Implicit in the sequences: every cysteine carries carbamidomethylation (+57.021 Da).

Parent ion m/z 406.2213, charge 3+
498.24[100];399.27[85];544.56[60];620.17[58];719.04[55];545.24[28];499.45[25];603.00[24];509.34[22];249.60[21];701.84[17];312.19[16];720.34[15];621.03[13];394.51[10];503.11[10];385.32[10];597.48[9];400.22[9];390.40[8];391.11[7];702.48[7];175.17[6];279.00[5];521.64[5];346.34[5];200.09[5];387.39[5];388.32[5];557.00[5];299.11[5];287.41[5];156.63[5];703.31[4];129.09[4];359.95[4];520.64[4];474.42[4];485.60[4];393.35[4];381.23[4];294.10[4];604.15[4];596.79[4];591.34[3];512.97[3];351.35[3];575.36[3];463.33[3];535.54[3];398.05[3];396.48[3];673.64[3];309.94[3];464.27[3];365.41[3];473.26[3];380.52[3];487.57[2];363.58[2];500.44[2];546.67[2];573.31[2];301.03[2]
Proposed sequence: KAGYT[Formyl]AVVSHR 0.65
Peak assignments: 175.17 y1, 312.19 y2, 399.27 y3, 498.24 y4, 249.60 y4²⁺, 597.48 y5, 509.34 y9²⁺, 544.56 y10²⁺, 620.17 b6, 400.22 y3 M+1, 621.03 b6 M+1

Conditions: The biological material was derived from Trichococcus patagoniensis. Cells lysed by French press; 40 µg protein run briefly on SDS gel, Coomassie stained, reduced and carbamidomethylated, cut into 4 slices, in-gel trypsin digestion; nanoLC–LTQ-Orbitrap XL MS/MS. Digestion enzyme: trypsin. Fragmentation technique: CID. Low-resolution MS/MS; allow 0.5 m/z on fragment masses.